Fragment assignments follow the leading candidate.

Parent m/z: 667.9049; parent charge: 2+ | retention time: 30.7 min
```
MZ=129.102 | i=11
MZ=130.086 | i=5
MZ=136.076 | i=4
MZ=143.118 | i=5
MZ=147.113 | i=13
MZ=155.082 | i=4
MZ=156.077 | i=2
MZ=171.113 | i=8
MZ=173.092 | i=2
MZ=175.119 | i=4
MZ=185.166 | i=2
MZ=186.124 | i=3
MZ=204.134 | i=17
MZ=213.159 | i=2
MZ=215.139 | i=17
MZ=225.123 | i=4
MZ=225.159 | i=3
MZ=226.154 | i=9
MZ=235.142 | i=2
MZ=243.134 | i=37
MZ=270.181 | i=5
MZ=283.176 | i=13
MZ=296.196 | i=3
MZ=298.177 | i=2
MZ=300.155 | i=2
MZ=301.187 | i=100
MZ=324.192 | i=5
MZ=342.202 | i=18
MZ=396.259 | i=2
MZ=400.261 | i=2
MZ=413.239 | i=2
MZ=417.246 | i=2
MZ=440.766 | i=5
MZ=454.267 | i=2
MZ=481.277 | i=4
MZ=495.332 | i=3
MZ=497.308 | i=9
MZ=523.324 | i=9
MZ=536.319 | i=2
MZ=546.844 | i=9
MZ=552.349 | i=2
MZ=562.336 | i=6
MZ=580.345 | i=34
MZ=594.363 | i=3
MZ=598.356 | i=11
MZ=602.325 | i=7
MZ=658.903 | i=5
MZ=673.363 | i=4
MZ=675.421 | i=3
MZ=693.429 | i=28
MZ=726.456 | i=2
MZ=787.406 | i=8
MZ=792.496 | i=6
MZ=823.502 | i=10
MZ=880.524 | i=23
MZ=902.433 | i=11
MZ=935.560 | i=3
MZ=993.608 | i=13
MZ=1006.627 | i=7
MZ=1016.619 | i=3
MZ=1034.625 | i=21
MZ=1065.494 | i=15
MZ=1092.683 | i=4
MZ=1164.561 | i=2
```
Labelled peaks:
y1 +K 147.11
y2 +G 204.13
y3 +P 301.19
y6 +PTV 598.36
y7 +K 726.46
y8 +P 823.50
y9 +G 880.52
y9^2 440.77
y10 +L 993.61
y10^2 497.31
y11 +V 1092.68
y11^2 546.84
b2 +EL 243.13
b3 +V 342.20
b9 935.56
b10 +V 1034.63
y1-H2O 129.10
y1-NH3 130.09
y2-H2O 186.12
y3-H2O 283.18
y6-H2O 580.35
b2-H2O 225.12
b3-H2O 324.19
b10-H2O 1016.62
a2 215.14
a10 1006.63
prec-H2O^2 658.90
int(LG-CO) 143.12
int(GP) 155.08
int(LG) 171.11
int(LV-CO) 185.17
int(LV) 213.16
int(PK) 226.15
int(VLG) 270.18
int(PTV) 298.18
int(LGPK) 396.26
int(PKPTV) 523.32
Putative IDs:
1. ELVLGPKPTVPGK [very strong, 99%]
Modified residues: none
Intensity explained: 77%
Measured neutral mass: 1333.795 Da
Residues whose order the peaks leave open: E1-L2, P8-T9

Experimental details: The spectra were recorded with HCD fragmentation. Sample: chemically synthesised peptides.